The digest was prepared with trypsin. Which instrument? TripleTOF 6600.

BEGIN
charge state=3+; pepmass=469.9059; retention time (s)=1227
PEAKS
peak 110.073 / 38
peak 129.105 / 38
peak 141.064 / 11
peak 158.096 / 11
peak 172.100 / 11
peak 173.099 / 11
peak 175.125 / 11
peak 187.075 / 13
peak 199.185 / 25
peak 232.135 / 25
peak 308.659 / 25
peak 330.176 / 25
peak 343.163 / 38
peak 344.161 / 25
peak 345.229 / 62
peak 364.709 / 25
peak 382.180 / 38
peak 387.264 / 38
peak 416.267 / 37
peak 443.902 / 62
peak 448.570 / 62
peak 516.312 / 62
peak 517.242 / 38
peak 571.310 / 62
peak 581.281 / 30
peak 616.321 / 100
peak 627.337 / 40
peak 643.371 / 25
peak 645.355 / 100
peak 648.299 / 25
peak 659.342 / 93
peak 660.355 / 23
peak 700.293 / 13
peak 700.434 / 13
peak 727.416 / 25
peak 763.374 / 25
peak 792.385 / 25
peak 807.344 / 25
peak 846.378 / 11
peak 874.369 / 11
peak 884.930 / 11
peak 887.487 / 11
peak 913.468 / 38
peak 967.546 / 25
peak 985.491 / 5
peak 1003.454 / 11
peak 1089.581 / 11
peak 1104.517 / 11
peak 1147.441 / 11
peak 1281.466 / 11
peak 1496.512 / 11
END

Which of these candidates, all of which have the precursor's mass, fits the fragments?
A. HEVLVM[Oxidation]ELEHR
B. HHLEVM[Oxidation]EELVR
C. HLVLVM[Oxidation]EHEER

Choose B, HHLEVM[Oxidation]EELVR.

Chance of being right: 99%
Labelled peaks: 645.355 [y5]; 616.321 [b5]; 448.570 [precursor-CH4SO^3]; 516.312 [y4]; 627.337 [y5-H2O]; 110.073 [imm. H]; 382.180 [b6^2]; 387.264 [y3]; 517.242 [b4]; 308.659 [b5^2]; 763.374 [b6]; 792.385 [y6]; 158.096 [y1-NH3]; 175.125 [y1]; 874.369 [b7-H2O]; 1003.454 [b8-H2O]